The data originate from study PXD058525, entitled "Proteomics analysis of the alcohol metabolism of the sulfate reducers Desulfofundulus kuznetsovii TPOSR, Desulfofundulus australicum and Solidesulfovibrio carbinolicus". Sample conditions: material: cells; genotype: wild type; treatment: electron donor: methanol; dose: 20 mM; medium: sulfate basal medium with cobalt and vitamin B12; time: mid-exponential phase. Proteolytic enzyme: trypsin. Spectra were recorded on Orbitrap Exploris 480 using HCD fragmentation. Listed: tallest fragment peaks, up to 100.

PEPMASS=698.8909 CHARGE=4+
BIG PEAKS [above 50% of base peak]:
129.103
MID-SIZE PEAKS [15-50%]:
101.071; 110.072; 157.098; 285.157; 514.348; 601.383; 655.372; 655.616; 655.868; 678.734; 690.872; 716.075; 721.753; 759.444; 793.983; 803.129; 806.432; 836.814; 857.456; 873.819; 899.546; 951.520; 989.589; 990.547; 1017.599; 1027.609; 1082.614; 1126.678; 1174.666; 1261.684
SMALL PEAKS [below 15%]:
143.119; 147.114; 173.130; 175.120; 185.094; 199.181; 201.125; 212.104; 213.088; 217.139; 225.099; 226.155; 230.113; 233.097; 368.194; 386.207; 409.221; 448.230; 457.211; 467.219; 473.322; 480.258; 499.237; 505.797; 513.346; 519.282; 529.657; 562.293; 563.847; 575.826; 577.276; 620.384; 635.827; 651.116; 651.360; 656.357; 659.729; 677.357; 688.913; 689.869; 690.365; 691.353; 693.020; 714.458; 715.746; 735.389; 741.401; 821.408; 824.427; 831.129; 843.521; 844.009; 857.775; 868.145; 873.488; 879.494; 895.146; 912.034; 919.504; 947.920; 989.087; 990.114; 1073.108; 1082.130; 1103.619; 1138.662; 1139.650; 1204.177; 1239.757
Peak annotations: imm. Q = 101.071, imm. H = 110.072, a2 = 129.103, b2 = 157.098, y1 = 175.120, int(GPG) = 212.104, int(TM) = 233.097, b3 = 285.157, b4-H2O = 368.194, b4 = 386.207, y4 = 473.322, b5-H2O = 499.237, y9-NH3 2+ = 505.797, y14 3+ = 529.657, y10 2+ = 563.847, y5 = 601.383, y11 2+ = 620.384, y18 3+ = 659.729, y19 3+ = 678.734, y12 2+ = 688.913, y6 = 714.458, y20 3+ = 721.753, y21 3+ = 759.444, y14 2+ = 793.983, y22 3+ = 803.129, y23 3+ = 836.814, y15 2+ = 843.521, b25 3+ = 873.488, b25 3+ M+1 = 873.819, y24 3+ = 879.494, y8 = 899.546, y16 2+ = 912.034, y18 2+ = 989.087, y18 2+ M+1 = 989.589, y19 2+ = 1017.599, y9 = 1027.609, y20-H2O 2+ = 1073.108, y20 2+ = 1082.130, y10 = 1126.678, y21 2+ = 1138.662, y22 2+ = 1204.177, y11 = 1239.757
Putative IDs: {"GVQTMIEGPGHVPLHLVQGQIQGIKR": "very strong"}
Modifications: none
Mass error: +2.3 ppm
Cleavages seen: 19 of 25
From protein: Phosphomethylpyrimidine synthase (C3Y92_06490, A0A4P6HJ78)
Position in protein: 261-286
Residues the ladder does not order: G1-V2, P9-G10, P13-L14, G19-Q20, G23-K25